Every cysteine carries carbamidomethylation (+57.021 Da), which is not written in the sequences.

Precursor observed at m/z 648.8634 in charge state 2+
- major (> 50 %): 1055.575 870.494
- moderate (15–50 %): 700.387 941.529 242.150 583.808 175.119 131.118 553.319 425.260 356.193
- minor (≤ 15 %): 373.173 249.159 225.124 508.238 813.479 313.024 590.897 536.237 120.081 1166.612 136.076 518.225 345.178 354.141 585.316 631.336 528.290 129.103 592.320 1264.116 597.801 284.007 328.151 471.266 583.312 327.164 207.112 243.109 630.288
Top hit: IQNAGLFQHLR
Assignment confidence: high
Modifications: none
Formula: C58H93N19O15
Monoisotopic mass: 1295.7099 Da
Error: +1.8 ppm
Share of listed intensity explained: 73%
From protein: Zinc finger and SCAN domain-containing protein 31 (ZSCAN31, Q96LW9)
Protein positions: 361-371
Neutral mass: 1295.712 Da
Order taken from the database: H9-L10
Assigned peaks: 120.081 Imm-F, 175.119 y1, 225.124 b2-NH3, 242.150 b2, 243.109 internal-QN, 356.193 b3, 425.260 y3, 471.266 y8²⁺, 528.290 y9²⁺, 553.319 y4, 583.808 y10-NH3²⁺, 592.320 y10²⁺, 700.387 y5, 813.479 y6, 870.494 y7, 941.529 y8, 1055.575 y9, 1166.612 y10-NH3

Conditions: The origin of the sample is Homo sapiens. Fragmentation = HCD.